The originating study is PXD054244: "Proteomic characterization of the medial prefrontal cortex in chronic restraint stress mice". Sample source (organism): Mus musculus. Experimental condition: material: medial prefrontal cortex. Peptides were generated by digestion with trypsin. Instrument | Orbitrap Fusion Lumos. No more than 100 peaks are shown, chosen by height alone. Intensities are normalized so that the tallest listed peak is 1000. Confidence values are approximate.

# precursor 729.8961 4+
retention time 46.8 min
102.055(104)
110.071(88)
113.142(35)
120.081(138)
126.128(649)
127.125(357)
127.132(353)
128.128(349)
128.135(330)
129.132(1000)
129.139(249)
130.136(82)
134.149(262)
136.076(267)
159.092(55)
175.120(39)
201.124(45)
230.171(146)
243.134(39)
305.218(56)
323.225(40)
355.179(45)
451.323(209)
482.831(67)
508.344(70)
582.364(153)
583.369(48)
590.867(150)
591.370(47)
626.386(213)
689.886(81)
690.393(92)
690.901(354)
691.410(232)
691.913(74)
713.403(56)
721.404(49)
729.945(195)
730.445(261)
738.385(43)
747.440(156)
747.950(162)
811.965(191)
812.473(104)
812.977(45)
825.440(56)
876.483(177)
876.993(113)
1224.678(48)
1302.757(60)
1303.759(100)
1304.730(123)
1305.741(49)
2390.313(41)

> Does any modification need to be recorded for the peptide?
Yes; a TMTpro tag on the N-terminus, a TMTpro tag on K1 and a TMTpro tag on K17.

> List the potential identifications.
1) (+304.21)-K(+304.21)NISEAELEEYTSTMMK(+304.21) (confident)

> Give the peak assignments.
immonium E = 102.055, tag reporter = 126.128, tag reporter = 127.125, tag reporter = 127.132, tag reporter = 128.128, tag reporter = 128.135, tag reporter = 129.132, tag reporter = 129.139, tag reporter = 130.136, tag reporter = 134.149, immonium Y = 136.076, internal IS = 201.124, internal EL = 243.134, tag ion = 305.218, y1 = 451.323, b3 2+ = 482.831, y2 = 582.364, y2 M+1 = 583.369, b5 2+ = 590.867, b5 2+ M+1 = 591.370, b6 2+ = 626.386, b7 2+ = 690.901, y3 = 713.403, b8 2+ = 747.440, b9 2+ = 811.965, b9 2+ M+1 = 812.473, b9 2+ M+2 = 812.977, b10 2+ = 876.483

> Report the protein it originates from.
Secretagogin (Scgn, Q91WD9), residues 143 to 159.